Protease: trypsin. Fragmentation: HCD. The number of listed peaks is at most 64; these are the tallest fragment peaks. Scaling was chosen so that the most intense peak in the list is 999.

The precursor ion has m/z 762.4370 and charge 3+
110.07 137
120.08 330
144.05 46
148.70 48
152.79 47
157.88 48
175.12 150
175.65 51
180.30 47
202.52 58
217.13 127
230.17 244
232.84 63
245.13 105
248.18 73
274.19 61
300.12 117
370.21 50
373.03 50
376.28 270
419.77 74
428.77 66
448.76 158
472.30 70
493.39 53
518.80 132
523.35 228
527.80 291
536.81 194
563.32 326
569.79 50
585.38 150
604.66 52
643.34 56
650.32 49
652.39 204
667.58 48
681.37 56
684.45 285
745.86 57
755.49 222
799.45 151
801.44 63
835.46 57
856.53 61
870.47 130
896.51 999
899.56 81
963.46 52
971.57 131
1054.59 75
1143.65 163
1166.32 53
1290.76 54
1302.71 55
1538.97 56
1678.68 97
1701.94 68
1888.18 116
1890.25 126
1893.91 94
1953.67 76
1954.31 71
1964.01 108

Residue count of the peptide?
Peptide length = 16 residues.

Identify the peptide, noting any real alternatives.
[+229.1629]-ELIVATDTAFVPFEFK[+229.1629] (0.99)

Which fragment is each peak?
120.08: F immonium, 217.13: internal PF-CO, 230.17: whole tag, 245.13: internal PF, 376.28: y1, 448.76: y5(2+), 472.30: b2, 523.35: y2, 563.32: y7-NH3(2+), 585.38: b3, 652.39: y3, 684.45: b4, 755.49: b5, 799.45: y4, 856.53: b6, 896.51: y5, 971.57: b7, 1054.59: b8-H2O, 1143.65: b9

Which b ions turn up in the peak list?
b2, b3, b4, b5, b6, b7 and b9.

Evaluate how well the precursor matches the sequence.
The calculated m/z is 762.4326, so the error is +5.7 ppm.

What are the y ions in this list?
y1, y2, y3, y4 and y5.

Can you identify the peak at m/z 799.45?
At m/z 799.45 the ion is y4, which denotes the last 4 residues (FEFK), charge 1+.